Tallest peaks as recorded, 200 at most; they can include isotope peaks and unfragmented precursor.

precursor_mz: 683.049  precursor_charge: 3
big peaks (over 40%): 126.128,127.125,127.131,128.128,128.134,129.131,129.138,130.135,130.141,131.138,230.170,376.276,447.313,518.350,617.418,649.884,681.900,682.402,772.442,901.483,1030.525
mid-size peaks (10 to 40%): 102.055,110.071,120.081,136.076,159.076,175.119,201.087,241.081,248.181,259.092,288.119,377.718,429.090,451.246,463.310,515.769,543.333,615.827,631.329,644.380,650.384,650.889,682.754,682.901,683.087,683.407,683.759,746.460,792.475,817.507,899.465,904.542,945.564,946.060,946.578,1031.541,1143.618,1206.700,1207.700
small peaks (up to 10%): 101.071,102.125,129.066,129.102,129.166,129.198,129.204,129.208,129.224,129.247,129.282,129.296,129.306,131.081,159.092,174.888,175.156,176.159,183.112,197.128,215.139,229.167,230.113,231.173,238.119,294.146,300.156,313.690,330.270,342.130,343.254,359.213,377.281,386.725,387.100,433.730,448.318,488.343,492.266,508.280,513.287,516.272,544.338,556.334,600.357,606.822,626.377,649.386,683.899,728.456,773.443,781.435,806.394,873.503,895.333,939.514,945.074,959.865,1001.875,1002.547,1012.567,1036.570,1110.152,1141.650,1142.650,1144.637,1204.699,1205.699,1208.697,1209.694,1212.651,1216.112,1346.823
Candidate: (+229.16)-LAETQEEISAEVAAK(+229.16) (confident, 99%)
Modified residues: a TMT 6/10/11-plex tag on the N-terminus and a TMT 6/10/11-plex tag on K15
Theoretical neutral mass: 2046.1250 Da
Bond coverage: 12 of 14
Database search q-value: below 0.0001
Species: Rattus norvegicus
Measured neutral mass: 2046.125 Da
Residues the ladder does not order: A2-E3, S9-A10
Identified fragments: 101.071 (imm. Q), 102.055 (imm. E), 126.128 (reporter ion), 127.125 (reporter ion), 127.131 (reporter ion), 128.128 (reporter ion), 128.134 (reporter ion), 129.131 (reporter ion), 129.138 (reporter ion), 130.135 (reporter ion), 130.141 (reporter ion), 131.081 (SA-CO internal), 131.138 (reporter ion), 159.076 (SA internal), 201.087 (AE internal), 230.113 (TQ internal), 230.170 (tag ion), 231.173 (tag ion iso1), 241.081 (EE-H2O internal), 259.092 (EE internal), 288.119 (SAE internal), 300.156 (AEV internal), 343.254 (b1), 376.276 (y1), 377.281 (y1 iso1), 447.313 (y2), 448.318 (y2 iso1), 518.350 (y3), 543.333 (b3), 544.338 (b3 iso1), 617.418 (y4), 626.377 (b4-H2O), 644.380 (b4), 728.456 (y5-H2O), 746.460 (y5), 772.442 (b5), 773.443 (b5 iso1), 901.483 (b6), 1030.525 (b7), 1143.618 (b8)

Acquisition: The sample under study is from Rattus norvegicus. Experimental condition: strain: INS-1E; material: cell lysate; medium: Krebs-Ringer bicarbonate HEPES buffer; multiplexed conditions: high glucose 16.7 mM and low glucose 2.5 mM at 5, 30 and 60 min. The digest was prepared with trypsin. Recorded on LTQ Orbitrap Elite.